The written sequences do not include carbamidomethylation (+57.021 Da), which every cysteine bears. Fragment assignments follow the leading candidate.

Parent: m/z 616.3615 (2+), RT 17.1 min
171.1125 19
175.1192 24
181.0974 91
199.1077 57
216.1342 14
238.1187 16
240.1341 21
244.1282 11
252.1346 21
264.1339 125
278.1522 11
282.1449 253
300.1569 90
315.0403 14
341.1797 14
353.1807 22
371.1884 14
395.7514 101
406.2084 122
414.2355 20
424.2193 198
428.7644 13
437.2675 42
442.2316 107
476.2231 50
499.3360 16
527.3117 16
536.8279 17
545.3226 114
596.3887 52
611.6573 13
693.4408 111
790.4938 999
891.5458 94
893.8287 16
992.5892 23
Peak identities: y7 = 790.4938, int PTT-H2O = 282.1449, b5-H2O = 424.2193, y10++ = 545.3226, y6 = 693.4408, b5 = 442.2316, y7++ = 395.7514, y8 = 891.5458, int PT-H2O = 181.0974, int PTT = 300.1569, int PT = 199.1077, y5 = 596.3887, y8-H2O++ = 437.2675, y1 = 175.1192, y9 = 992.5892, b3 = 240.1341, a5 = 414.2355, int PT-CO = 171.1125, y4 = 499.3360, b4 = 341.1797
Best hit: AAPTTPPPPVKR
Estimated confidence: 99%
Elemental formula: C56H94N16O15
Calculated monoisotopic mass: 1230.7085 Da
Matched intensity: 83%
Bonds covered: 8 of 11
Protein's organism: Homo sapiens
Precursor neutral mass: 1230.708 Da
Stretches of unproven order: P9-K11

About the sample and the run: The sample originates from Homo sapiens. Proteolysis: trypsin. Fragmentation method: HCD.